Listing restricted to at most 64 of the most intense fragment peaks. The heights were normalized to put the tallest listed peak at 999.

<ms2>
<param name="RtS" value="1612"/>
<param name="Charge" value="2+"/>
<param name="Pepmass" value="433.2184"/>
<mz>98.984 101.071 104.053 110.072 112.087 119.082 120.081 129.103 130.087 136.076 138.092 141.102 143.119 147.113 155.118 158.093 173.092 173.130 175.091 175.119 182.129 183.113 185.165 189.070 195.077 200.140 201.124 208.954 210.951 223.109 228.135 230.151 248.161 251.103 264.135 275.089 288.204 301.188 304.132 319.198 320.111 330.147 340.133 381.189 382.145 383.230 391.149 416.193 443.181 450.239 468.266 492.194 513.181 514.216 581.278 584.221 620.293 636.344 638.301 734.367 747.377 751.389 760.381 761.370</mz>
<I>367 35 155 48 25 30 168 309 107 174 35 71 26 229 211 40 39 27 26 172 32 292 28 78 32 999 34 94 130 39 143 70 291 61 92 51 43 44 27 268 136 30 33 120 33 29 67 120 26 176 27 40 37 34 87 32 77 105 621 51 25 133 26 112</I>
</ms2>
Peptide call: NLGMMATK
Match confidence: 99%
Modified residues: none
Intensity explained: 57%
Backbone bonds with an ion: 7 of 7
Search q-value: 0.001
Measured neutral mass: 864.422 Da
Order taken from the database: none
Labelled peaks: 104.053 -> imm(M), 129.103 -> y1-H2O, 130.087 -> y1-NH3, 147.113 -> y1, 173.092 -> internal AT, 189.070 -> internal GM, 200.140 -> a2, 228.135 -> b2, 230.151 -> y2-H2O, 248.161 -> y2, 301.188 -> y3-H2O, 304.132 -> internal MAT, 319.198 -> y3, 320.111 -> internal GMM, 391.149 -> internal GMMA, 416.193 -> b4, 450.239 -> y4, 581.278 -> y5, 620.293 -> y6-H2O, 638.301 -> y6, 751.389 -> y7

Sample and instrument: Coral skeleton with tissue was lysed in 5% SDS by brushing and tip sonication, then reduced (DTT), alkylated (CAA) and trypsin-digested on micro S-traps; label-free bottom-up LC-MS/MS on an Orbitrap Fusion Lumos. Conditions of this sample: organism: Pseudodiploria clivosa; material: coral nubbin (tissue with skeleton). Protease used: trypsin. The spectra were recorded on Orbitrap Fusion Lumos.